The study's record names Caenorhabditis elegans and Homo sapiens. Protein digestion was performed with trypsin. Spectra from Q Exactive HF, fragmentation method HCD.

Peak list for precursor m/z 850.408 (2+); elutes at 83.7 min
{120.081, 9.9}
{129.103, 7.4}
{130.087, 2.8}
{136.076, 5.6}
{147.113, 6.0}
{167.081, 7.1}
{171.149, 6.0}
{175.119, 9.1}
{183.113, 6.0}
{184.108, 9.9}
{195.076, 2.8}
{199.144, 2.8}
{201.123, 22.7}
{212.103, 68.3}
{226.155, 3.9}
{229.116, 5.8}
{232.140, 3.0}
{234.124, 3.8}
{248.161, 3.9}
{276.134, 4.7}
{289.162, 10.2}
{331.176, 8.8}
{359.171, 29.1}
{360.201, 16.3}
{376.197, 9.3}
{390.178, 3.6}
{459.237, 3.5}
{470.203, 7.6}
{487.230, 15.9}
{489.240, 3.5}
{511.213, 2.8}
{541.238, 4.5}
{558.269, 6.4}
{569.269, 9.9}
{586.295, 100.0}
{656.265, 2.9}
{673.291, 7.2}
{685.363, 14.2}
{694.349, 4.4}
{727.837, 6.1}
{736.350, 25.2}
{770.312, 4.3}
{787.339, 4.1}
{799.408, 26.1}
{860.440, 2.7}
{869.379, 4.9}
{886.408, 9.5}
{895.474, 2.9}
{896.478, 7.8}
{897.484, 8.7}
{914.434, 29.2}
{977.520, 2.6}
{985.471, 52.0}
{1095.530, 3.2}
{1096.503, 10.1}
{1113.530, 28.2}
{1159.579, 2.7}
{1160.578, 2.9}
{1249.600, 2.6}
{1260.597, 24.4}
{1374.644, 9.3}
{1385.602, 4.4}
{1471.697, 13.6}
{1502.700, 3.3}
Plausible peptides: {"EVPNFQADNVPEAGGR": 0.99}
Mods: none
Formula: C72H110N22O26
Monoisotopic mass: 1698.7962 Da
Intensity explained: 77%
Measured neutral mass: 1698.801 Da
Residues the ladder does not order: E1-V2
Peak assignments: 120.081: imm F | 175.119: y1 | 184.108: int PN-28 | 201.123: a2 | 212.103: int PN | 229.116: b2 | 232.140: y2 | 276.134: int FQ | 289.162: y3 | 359.171: int PNF | 360.201: y4 | 390.178: int NFQ | 487.230: int PNFQ | 489.240: y5 | 558.269: int PNFQA | 569.269: b5-18 | 586.295: y6 | 673.291: int PNFQAD | 685.363: y7 | 727.837: y14-17^2+ | 736.350: y14^2+ | 799.408: y8 | 914.434: y9 | 985.471: y10 | 1096.503: b10-18 | 1113.530: y11 | 1260.597: y12 | 1374.644: y13 | 1471.697: y14